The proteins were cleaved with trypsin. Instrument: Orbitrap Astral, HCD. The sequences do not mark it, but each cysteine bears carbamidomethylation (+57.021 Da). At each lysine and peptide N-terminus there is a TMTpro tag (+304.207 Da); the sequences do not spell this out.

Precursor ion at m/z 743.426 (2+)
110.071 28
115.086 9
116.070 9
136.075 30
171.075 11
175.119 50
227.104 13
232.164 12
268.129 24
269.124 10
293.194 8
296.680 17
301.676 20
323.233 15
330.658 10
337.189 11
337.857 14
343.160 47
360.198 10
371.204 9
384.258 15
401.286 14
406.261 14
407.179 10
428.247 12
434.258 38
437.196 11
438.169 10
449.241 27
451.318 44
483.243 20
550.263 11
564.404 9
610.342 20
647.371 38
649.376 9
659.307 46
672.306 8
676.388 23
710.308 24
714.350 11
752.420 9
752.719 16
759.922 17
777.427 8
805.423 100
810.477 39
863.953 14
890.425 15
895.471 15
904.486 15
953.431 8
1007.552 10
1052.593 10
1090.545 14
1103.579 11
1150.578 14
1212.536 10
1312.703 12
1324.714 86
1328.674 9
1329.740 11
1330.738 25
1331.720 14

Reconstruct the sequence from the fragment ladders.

The 2+ precursor ion, m/z 743.426, has neutral mass 1484.837 Da.

Stepping through the y ions from the C-terminus, beginning from water plus a proton (19.018):
y1 451.318: +432.300 = K(+304.21)
y? 810.477: +359.159 = residues not identified by this step
y? 1052.593: +242.116 = a gap that could be E + L/I, or N + Q
Mass difference, last y ion to MH+: 433.25 = E with the terminal +304.21

Reading from the N-terminal end, the b series starts at a proton (1.007):
b1 434.258: +433.251 = E with the terminal +304.21
b3 676.388: +242.130 = a gap that could be E + L/I
b4 805.423: +129.035 = E
b5 904.486: +99.063 = V
Spacing between the final b ion and MH+ minus water: 563.35 = a gap that could be K(+304.21) + M

From b 904.486, y 451.318 and the neutral mass: 131.05 = M

Result: E<gap 242.130>EVMK, incomplete where a mass is shown.

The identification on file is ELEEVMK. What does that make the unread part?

242.130: LE, 242.127 by calculation
Its calculated mass is 1484.841 Da, and the precursor gives 1484.837.

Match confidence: 0.95
Peak labels:
406.261  a1
434.258  b1
451.318  y1
676.388  b3
777.427  a4
805.423  b4
810.477  y4
904.486  b5
1052.593  y6